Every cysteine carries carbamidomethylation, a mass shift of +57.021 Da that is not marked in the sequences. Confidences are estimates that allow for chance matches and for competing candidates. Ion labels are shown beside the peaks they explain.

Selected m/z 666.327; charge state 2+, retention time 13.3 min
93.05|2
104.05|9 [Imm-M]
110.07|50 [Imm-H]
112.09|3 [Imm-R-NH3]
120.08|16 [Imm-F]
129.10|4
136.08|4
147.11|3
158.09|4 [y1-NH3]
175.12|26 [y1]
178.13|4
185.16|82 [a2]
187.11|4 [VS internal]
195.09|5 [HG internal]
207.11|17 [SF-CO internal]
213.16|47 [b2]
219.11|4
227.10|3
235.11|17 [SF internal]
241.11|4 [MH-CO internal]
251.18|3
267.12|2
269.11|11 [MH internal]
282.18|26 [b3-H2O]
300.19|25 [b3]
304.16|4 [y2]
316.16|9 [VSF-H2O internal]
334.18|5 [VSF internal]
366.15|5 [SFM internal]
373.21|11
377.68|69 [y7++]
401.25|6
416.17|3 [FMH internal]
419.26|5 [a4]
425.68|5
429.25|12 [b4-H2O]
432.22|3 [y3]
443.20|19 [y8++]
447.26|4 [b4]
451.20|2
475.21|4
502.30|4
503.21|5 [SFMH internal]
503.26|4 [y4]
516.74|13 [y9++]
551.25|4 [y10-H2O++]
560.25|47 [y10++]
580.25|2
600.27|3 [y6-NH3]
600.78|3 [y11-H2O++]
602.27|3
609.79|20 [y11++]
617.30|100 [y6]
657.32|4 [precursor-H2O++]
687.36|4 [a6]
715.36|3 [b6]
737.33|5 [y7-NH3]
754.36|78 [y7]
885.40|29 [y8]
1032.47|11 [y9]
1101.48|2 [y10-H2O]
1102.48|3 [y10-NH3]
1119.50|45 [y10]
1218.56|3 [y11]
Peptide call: IVSFMHGGAQER (prob. 0.99)
PTMs: none | Matched intensity: 93% | Cleavages seen: 10 of 11 | Residues whose order the peaks leave open: none

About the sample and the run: The sample: organism: SEM1b microbial consortium (Ruminiclostridium thermocellum, Coprothermobacter proteolyticus, Methanothermobacter thermautotrophicus and others); material: cells from culture; medium: spruce cellulose medium; time: 18 h. Proteins were subjected to digestion with trypsin. Fragmentation: HCD; instrument: Q Exactive.